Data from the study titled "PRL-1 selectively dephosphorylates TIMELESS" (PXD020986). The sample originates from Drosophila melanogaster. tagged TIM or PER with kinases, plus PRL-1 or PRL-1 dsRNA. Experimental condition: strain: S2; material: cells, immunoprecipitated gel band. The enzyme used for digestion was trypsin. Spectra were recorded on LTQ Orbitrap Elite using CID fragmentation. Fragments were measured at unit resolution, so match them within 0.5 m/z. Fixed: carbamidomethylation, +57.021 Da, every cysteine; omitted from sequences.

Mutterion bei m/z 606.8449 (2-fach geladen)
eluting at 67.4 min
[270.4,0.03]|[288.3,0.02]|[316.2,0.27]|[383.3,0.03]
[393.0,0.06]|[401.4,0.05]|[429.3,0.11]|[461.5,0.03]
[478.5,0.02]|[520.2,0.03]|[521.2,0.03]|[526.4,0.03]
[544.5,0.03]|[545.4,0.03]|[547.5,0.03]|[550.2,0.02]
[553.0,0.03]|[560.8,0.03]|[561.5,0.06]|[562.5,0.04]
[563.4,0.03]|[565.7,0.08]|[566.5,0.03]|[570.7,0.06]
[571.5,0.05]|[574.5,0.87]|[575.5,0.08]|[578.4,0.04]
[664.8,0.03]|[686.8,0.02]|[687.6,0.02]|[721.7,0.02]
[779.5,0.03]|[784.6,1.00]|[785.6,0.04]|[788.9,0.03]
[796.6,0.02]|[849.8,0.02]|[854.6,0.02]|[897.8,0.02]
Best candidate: SDLIPLLENAK
ID confidence: 95%
Modifications: none
Calculated mass: 1211.6762 Da
Mass error: -0.7 ppm
Neutral mass: 1211.675 Da
Ion assignments: 784.6 (y7); 574.5 (y5); 316.2 (b3); 429.3 (b4); 575.5 (y5 isotope); 401.4 (a4); 785.6 (y7 isotope); 461.5 (y4); 526.4 (b5); 687.6 (y6); 897.8 (y8)